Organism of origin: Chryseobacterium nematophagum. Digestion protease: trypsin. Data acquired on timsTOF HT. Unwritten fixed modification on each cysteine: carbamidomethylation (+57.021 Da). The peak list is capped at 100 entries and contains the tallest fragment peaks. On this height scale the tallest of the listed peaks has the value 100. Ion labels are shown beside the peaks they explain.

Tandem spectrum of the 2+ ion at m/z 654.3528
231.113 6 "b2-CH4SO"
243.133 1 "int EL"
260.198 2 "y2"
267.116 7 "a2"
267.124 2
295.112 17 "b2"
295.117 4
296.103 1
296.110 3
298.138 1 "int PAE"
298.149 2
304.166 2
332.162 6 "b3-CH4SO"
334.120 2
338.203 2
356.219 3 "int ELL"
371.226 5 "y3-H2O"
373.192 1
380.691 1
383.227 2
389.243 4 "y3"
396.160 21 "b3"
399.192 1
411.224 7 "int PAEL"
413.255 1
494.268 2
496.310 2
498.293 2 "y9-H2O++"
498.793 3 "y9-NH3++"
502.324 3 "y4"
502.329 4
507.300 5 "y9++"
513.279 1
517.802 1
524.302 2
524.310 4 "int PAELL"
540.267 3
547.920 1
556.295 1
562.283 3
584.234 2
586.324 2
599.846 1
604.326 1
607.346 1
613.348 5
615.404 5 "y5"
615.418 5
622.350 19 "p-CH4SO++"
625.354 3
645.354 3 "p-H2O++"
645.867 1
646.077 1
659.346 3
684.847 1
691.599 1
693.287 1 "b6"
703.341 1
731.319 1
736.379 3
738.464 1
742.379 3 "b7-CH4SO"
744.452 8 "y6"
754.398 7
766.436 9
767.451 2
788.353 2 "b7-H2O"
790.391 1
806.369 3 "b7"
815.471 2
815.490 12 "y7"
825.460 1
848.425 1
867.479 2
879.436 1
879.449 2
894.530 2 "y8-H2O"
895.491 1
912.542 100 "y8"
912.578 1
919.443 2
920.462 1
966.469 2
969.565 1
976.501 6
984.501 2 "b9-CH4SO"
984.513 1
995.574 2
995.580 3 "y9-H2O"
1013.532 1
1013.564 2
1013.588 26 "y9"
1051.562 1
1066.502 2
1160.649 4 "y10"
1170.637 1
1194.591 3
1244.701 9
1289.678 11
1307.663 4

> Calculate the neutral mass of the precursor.
1306.691 Da, the result of (m/z minus 1.00728) times 2.

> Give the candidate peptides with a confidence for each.
M[+15.9949]FTPAELLEIK, probability 0.99